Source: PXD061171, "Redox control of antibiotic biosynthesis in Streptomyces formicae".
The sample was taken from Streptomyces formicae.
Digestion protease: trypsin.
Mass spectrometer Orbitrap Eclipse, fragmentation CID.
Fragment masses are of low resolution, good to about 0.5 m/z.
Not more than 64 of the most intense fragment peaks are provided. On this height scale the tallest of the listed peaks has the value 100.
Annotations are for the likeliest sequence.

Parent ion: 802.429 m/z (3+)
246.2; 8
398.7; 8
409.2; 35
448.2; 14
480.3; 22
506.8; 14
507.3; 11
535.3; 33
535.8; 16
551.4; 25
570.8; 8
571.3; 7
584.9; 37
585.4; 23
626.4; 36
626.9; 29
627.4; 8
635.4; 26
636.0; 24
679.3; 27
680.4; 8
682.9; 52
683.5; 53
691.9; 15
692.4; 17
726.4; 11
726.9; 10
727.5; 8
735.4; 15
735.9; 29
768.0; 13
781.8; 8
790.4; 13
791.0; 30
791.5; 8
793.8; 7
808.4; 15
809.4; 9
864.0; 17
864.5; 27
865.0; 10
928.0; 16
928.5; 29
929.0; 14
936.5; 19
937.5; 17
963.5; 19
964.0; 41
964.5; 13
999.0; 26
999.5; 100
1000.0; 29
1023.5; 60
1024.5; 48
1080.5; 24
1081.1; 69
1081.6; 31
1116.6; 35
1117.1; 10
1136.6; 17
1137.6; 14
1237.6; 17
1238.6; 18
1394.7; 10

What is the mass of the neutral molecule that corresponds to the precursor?
Taking the proton mass 1.00728 off the m/z and then multiplying by 3 gives 2404.265 Da.

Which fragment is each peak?
- y(2), 246.2
- y(3), 409.2
- y(4), 480.3
- b(7)^2, 506.8
- b(8)^2, 535.3
- y(5), 551.4
- b(2), 571.3
- b(9)^2, 584.9
- b(10)-H2O^2, 626.4
- b(10)^2, 635.4
- y(6), 679.3
- y(6) M+1, 680.4
- b(11)-H2O^2, 682.9
- b(11)^2, 692.4
- b(12)-H2O^2, 726.4
- b(12)^2, 735.9
- y(7)-H2O or b(13)-H2O^2, 790.4
- y(7), 808.4
- y(7) M+1, 809.4
- b(14)^2, 864.0
- b(15)^2, 928.0
- y(8), 936.5
- b(16)^2, 963.5
- b(17)^2, 999.5
- y(9), 1023.5
- y(9) M+1, 1024.5
- b(18)^2, 1080.5
- y(10), 1136.6
- y(10) M+1, 1137.6
- y(11), 1237.6

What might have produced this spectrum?
#1 (tmtpro)-EHGVSVVGVTLSQEQAAYAR (almost certain)

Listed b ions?
b2, b7, b8, b9, b10, b11, b12, b14, b15, b16, b17 and b18.

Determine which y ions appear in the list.
y2, y3, y4, y5, y6, y7, y8, y9, y10 and y11.

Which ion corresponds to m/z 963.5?
The annotation at m/z 963.5 is b(16)^2, which stands for the first 16 residues (EHGVSVVGVTLSQEQA), charge 2+.

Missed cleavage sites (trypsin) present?
Zero missed sites.